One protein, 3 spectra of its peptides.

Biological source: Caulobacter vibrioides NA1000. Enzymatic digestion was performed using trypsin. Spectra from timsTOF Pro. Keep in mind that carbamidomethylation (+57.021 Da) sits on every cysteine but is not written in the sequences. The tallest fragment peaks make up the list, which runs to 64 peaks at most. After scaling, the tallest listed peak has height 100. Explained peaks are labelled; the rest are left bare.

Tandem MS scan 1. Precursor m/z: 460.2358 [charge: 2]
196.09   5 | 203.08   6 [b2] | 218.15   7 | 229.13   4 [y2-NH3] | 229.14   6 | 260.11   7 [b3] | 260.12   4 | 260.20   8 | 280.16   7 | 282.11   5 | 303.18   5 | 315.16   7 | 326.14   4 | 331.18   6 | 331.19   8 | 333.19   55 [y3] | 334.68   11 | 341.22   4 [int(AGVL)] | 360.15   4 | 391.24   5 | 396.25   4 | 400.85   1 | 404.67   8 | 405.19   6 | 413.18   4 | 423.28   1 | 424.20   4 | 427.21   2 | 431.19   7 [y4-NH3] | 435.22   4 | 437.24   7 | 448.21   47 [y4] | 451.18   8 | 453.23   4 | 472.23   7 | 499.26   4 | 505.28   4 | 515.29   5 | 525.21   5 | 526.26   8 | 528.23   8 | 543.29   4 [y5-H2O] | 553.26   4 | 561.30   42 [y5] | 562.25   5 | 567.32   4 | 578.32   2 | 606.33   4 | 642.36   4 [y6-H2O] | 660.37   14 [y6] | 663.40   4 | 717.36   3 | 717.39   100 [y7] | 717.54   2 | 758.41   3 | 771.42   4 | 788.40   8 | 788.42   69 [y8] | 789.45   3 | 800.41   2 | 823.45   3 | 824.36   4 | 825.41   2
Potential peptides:
* MAGVLDSAR (0.99)

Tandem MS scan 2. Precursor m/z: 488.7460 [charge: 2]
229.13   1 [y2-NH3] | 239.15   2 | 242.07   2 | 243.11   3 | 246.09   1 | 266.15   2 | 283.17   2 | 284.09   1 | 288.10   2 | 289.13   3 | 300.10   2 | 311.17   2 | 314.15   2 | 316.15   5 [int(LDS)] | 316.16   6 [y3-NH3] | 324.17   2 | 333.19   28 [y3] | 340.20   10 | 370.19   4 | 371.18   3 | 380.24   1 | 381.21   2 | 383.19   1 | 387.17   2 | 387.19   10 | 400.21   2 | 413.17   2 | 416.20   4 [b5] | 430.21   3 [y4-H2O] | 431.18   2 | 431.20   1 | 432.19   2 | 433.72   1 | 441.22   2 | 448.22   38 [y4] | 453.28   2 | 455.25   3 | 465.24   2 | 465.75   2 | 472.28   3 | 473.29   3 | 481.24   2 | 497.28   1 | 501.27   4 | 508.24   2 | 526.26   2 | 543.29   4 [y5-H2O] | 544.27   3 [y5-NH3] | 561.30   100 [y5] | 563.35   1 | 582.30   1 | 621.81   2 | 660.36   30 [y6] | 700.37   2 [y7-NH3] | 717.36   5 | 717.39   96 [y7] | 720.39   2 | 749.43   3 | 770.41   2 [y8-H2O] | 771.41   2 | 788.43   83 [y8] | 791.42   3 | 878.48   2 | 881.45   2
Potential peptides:
* GMAGVLDSAR (0.99)

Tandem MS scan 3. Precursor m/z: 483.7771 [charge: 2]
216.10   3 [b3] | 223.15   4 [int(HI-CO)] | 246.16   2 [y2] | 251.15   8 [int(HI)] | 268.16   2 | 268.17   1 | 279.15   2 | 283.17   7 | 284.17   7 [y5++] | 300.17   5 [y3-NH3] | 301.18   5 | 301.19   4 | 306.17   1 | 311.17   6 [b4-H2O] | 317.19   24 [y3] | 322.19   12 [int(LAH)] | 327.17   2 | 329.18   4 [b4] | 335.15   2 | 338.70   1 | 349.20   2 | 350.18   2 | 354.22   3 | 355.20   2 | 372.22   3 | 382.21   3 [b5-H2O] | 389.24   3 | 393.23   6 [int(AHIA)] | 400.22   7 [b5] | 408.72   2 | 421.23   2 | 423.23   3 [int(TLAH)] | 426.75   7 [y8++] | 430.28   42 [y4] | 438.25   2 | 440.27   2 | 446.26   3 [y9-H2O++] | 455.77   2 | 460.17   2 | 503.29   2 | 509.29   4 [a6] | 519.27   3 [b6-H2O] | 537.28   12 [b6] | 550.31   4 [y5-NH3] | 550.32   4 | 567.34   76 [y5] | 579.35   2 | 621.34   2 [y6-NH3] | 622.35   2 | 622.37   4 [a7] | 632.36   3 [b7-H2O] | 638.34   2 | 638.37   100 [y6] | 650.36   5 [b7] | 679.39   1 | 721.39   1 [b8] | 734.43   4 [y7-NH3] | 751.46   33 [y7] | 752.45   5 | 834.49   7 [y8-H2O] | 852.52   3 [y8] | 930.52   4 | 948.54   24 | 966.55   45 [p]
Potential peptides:
* GGTLAHIAAR (0.99)

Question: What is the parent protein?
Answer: Malate dehydrogenase (mdh, B8GVT2).

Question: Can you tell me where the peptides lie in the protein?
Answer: GGTLAHIAAR (15-24), GMAGVLDSAR (143-152), MAGVLDSAR (144-152).

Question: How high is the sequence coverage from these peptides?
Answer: The coverage comes to 20 of 320 residues, or 6%.